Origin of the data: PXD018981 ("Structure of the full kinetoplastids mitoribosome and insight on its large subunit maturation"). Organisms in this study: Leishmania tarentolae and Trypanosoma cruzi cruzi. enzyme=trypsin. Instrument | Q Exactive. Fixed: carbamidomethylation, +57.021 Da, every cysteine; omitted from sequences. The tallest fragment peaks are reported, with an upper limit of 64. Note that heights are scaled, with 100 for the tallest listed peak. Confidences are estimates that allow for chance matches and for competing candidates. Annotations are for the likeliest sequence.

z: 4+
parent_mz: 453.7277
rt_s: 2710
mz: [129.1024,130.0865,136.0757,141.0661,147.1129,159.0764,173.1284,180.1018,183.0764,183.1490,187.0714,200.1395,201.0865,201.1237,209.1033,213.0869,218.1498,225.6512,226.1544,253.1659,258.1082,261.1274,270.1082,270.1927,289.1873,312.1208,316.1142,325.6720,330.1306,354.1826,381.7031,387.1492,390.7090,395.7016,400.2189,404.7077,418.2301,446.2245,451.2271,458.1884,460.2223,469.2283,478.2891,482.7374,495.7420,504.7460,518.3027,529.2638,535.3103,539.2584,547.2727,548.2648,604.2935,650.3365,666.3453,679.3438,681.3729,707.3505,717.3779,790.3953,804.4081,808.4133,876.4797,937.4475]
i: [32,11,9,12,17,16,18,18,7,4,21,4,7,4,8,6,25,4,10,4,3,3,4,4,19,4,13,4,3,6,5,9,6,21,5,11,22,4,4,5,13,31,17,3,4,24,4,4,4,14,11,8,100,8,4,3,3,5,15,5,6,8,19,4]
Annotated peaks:
147.1129	y1 +K
218.1498	y2 +A
289.1873	y3 +A
418.2301	y4 +E
547.2727	y5 +E
604.2935	y6 +G
717.3779	y7 +L
804.4081	y8 +S
270.1927	b2 +LR
478.2891	b4 +AH
535.3103	b5 +G
650.3365	b6 +D
325.6720	b6^2
354.1826	b7^2 +G
808.4133	b8 +T
404.7077	b8^2
937.4475	b9 +E
469.2283	b9^2
504.7460	b10^2 +A
548.2648	b11^2 +S
129.1024	y1-H2O
130.0865	y1-NH3
200.1395	y2-H2O
201.1237	y2-NH3
400.2189	y4-H2O
529.2638	y5-H2O
253.1659	b2-NH3
790.3953	b8-H2O
395.7016	b8-H2O^2
460.2223	b9-H2O^2
495.7420	b10-H2O^2
539.2584	b11-H2O^2
141.0661	GT-H2O internal
159.0764	GT internal
183.0764	EA-H2O internal
187.0714	GE internal
201.0865	EA internal
209.1033	AH internal
312.1208	EEA-H2O internal
316.1142	GEE internal
330.1306	EEA internal
387.1492	GEEA internal
Proposed peptide: LRAHGDGTEASLGEEAAK (prob. 0.99)
Modifications: none; Chemical formula: C74H122N24O29; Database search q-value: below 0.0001; Species: Leishmania tarentolae; Measured neutral mass: 1810.882 Da; Stretches of unproven order: L1-R2, A3-H4